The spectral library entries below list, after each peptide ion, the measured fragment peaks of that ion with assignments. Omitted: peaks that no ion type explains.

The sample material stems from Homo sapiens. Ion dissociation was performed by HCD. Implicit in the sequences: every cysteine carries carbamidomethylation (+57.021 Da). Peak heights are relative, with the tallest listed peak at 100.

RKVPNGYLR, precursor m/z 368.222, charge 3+
* 719.386 -> 20 y6;
* 702.358 -> 7 y6-NH3;
* 622.334 -> 47 y5;
* 605.310 -> 21 y5-NH3;
* 508.290 -> 100 y4;
* 451.268 -> 21 y3;
* 384.273 -> 46 b3;
* 362.547 -> 44 parent-NH3³⁺;
* 362.216 -> 11 parent-H2O³⁺;
* 360.197 -> 20 y6²⁺;
* 356.278 -> 40 a3;
* 351.683 -> 15 y6-NH3²⁺;
* 318.185 -> 7 b6-NH3²⁺;
* 298.188 -> 8 b5²⁺;
* 289.675 -> 14 b5-NH3²⁺;
* 288.204 -> 30 y2;
* 285.205 -> 24 b2;
* 268.178 -> 6 b2-NH3;
* 241.167 -> 13 b4²⁺;
* 192.640 -> 9 b3²⁺;
* 183.635 -> 7 b3-H2O²⁺;
* 175.120 -> 24 y1;
* 136.076 -> 12 imm. Y
Assignment confidence: very high, 99%

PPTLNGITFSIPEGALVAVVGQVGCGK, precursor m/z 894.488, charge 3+
* 1141.628 -> 64 b11;
* 1123.622 -> 22 b11-H2O;
* 1073.582 -> 17 y11;
* 1028.553 -> 12 b10;
* 1010.532 -> 12 b10-H2O;
* 974.513 -> 36 y10;
* 903.472 -> 25 y9;
* 804.407 -> 30 y8;
* 705.337 -> 47 y7;
* 693.390 -> 10 b7;
* 567.315 -> 10 PEGALV internal;
* 520.256 -> 16 y5;
* 468.247 -> 23 PEGAL internal;
* 421.188 -> 25 y4;
* 364.164 -> 12 y3;
* 355.163 -> 42 PEGA internal;
* 284.125 -> 42 PEG internal;
* 270.183 -> 10 VAV internal;
* 235.109 -> 10 FS internal;
* 227.103 -> 17 PE internal;
* 204.135 -> 10 y2;
* 147.114 -> 17 y1;
* 129.103 -> 16 y1-H2O;
* 120.082 -> 100 imm. F;
* 102.056 -> 10 imm. E
Assignment confidence: very high, 99%

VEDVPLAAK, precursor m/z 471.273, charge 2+
* 842.468 -> 52 y8;
* 824.462 -> 10 y8-H2O;
* 713.424 -> 96 y7;
* 598.396 -> 23 y6;
* 499.328 -> 100 y5;
* 353.221 -> 12 PLAA internal;
* 344.148 -> 34 b3;
* 312.158 -> 5 DVP internal;
* 289.189 -> 19 y3;
* 282.183 -> 16 PLA internal;
* 229.120 -> 47 b2;
* 218.152 -> 6 y2;
* 211.145 -> 8 PL internal;
* 201.125 -> 88 a2;
* 183.151 -> 5 PL-CO internal;
* 147.114 -> 15 y1;
* 130.087 -> 7 y1-NH3;
* 129.103 -> 13 y1-H2O
Assignment confidence: very high, 99%